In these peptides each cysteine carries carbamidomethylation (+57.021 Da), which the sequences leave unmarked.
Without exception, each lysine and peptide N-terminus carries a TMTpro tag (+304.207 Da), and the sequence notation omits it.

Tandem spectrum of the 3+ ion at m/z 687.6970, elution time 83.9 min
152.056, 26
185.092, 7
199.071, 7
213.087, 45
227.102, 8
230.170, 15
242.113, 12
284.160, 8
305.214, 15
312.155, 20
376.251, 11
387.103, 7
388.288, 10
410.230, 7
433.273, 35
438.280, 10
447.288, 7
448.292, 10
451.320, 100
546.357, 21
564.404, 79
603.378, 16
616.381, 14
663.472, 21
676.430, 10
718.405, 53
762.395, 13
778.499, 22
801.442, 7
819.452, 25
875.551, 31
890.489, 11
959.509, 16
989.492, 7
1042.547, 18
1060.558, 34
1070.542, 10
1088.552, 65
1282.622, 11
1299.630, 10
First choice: QLGDTAS[Phospho]EPDVLK (prob. 99%)
Modified residues: phosphorylation on S7; Monoisotopic mass: 2060.0688 Da; Error: +0.2 ppm; Bonds covered: 11 of 12; Protein match: MAX gene-associated protein (Mga, A2AWL7); Species: Mus musculus
Fragment annotation: 185.092 PD-CO internal, 213.087 PD internal, 227.102 EP internal, 305.214 intact tag, 312.155 PDV internal, 433.273 b1, 438.280 y5++, 451.320 y1, 546.357 b2, 564.404 y2, 603.378 b3, 663.472 y3, 718.405 b4, 778.499 y4, 801.442 b5-H2O, 819.452 b5, 875.551 y5, 890.489 b6, 959.509 b7-H3PO4, 1088.552 b8-H3PO4

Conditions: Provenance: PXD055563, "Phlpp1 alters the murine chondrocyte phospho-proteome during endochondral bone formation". Sample organism: Mus musculus. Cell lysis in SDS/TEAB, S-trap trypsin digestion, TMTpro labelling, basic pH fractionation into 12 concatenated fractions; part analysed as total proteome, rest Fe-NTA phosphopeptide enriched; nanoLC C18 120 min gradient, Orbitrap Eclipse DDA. Sample details: material: chondrocytes; extract: phosphopeptide enriched (Fe-NTA); fraction: 03. Protein cleavage by trypsin.